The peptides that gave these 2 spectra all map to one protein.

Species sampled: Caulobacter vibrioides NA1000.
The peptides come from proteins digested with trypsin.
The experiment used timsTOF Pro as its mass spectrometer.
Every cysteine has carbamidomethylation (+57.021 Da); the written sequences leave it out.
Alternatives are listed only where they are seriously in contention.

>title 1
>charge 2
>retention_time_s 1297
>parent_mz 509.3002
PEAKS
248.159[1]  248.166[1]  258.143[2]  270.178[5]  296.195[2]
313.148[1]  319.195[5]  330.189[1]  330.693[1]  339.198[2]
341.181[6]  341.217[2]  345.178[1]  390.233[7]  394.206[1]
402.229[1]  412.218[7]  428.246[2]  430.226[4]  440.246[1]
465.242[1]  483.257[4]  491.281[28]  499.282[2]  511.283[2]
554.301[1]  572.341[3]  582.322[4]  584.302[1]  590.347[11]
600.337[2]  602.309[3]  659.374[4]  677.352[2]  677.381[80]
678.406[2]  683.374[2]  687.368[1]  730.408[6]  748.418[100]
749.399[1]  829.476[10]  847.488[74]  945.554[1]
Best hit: AVVASVTAATK, probability 0.99
Peak labels: 248.159 is y2; 258.143 is internal VAS; 270.178 is b3; 319.195 is y3; 330.189 is y7-H2O 2+; 339.198 is y7 2+; 341.217 is b4; 345.178 is internal TAAT; 390.233 is y4; 428.246 is b5; 491.281 is y5; 572.341 is y6-H2O; 590.347 is y6; 659.374 is y7-H2O; 677.381 is y7; 730.408 is y8-H2O; 748.418 is y8; 829.476 is y9-H2O; 847.488 is y9

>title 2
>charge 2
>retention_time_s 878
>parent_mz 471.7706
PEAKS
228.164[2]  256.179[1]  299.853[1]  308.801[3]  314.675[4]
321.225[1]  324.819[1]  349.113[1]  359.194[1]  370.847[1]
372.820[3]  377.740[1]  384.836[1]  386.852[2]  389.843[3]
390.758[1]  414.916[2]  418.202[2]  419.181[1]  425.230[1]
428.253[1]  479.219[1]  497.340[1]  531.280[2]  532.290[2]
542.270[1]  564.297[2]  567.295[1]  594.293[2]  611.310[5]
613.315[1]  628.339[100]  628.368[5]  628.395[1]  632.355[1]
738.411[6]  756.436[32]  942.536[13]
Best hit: SVKPLNER, probability 0.99
Peak labels: 314.675 is y5 2+; 418.202 is y3; 428.253 is y7 2+; 531.280 is y4; 611.310 is y5-NH3; 628.339 is y5; 756.436 is y6; 942.536 is p

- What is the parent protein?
  PHB granule-associated protein, phasin2 (CCNA_02242, A0A0H3CBK2).

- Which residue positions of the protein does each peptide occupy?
  AVVASVTAATK (46-56), SVKPLNER (125-132).

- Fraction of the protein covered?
  13% of the sequence (19 out of 144 residues).